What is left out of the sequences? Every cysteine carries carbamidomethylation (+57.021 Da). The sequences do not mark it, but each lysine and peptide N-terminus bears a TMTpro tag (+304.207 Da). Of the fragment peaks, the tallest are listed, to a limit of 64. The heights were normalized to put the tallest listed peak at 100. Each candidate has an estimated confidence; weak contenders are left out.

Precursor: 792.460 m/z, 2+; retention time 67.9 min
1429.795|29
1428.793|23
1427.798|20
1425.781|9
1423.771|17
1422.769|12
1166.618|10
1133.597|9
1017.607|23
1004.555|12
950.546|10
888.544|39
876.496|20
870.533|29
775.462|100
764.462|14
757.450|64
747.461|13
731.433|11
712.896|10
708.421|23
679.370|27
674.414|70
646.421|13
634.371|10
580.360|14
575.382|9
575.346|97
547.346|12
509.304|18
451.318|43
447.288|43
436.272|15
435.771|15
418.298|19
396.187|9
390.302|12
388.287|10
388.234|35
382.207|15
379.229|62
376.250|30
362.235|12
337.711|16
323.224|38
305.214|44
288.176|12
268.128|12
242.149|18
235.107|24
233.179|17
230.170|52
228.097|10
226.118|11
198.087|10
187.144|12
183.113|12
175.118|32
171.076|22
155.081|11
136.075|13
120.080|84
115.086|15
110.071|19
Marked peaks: 305.214 intact tag, 390.302 a1, 418.298 b1, 451.318 y1, 580.360 y2, 634.371 b3, 708.421 y3, 747.461 b4, 876.496 b5, 950.546 y5, 1004.555 b6, 1133.597 b7, 1166.618 y7
Rank 1: IESLEQEK
Confidence: 0.85
Also possible: none of these, probability 0.15
Modifications: only the fixed ones
Chemical formula: C57[13C]14H120N12[15N]4O23
Matched intensity: 15%
Bond coverage: 6 of 7
Order not shown by the fragments: E2-S3

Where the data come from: Source organism: Homo sapiens. Proteins were subjected to digestion with trypsin. Measured on Orbitrap Exploris 480 (HCD).